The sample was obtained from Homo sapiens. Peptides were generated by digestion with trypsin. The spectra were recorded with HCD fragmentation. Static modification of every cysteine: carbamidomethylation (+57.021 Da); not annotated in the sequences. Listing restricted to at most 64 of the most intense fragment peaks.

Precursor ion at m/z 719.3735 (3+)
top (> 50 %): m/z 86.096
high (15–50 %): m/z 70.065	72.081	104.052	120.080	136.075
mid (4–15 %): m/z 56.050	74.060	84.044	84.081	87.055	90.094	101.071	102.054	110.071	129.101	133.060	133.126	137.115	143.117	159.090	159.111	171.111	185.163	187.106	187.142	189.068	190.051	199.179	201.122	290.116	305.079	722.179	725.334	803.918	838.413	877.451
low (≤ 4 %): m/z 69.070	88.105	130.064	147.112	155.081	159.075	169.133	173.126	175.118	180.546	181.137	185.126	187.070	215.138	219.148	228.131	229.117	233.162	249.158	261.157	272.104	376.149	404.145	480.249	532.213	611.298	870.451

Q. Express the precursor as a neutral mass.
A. 2155.099 Da = 3 × (m/z − 1.00728).

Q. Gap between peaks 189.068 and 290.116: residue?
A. Gap 101.048: threonine (T), residue mass 101.048.

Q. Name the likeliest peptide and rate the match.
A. {"MGTLFGELNKNLINMGFTR": 0.99}

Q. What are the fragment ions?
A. 86.096 -> immonium L/I, 120.080 -> immonium F, 104.052 -> immonium M, 84.044 -> immonium E-H2O, 102.054 -> immonium E, 84.081 -> immonium K-NH3, 74.060 -> immonium T, 725.334 -> y6, 87.055 -> immonium N, 877.451 -> y15^2, 803.918 -> y14^2, 838.413 -> y7, 189.068 -> b2, 290.116 -> b3, 272.104 -> b3-H2O, 175.118 -> y1, 480.249 -> y4, 611.298 -> y5